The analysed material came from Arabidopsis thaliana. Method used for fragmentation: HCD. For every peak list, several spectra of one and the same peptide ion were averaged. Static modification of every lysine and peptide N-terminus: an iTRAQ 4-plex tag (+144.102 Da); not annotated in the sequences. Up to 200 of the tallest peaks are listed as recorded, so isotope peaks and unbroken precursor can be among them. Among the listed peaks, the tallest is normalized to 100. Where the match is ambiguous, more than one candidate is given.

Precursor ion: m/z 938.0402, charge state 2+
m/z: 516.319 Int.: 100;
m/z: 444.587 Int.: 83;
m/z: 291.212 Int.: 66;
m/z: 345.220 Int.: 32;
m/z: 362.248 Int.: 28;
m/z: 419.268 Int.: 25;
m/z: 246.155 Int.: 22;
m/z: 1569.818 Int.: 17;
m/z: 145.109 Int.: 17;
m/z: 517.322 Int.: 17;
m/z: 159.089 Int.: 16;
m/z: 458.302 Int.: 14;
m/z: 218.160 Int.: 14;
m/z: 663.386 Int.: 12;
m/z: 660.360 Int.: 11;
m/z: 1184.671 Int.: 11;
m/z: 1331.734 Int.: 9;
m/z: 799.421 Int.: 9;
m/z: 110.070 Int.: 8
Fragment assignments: 145.109 tag ion, 159.089 imm. W, 218.160 a1, 246.155 b1, 291.212 y1, 345.220 b2, 362.248 y2, 419.268 y3, 458.302 b3, 516.319 y4, 517.322 y4 isotope, 660.360 b5, 663.386 y5
Proposed peptide: TVISDRPLWFPGAK (prob. 0.99)
Chemical formula: C83[13C]6H139N21[15N]2O21
Calculated monoisotopic mass: 1874.0658 Da
Matched intensity: 73%
Protein's organism: Arabidopsis thaliana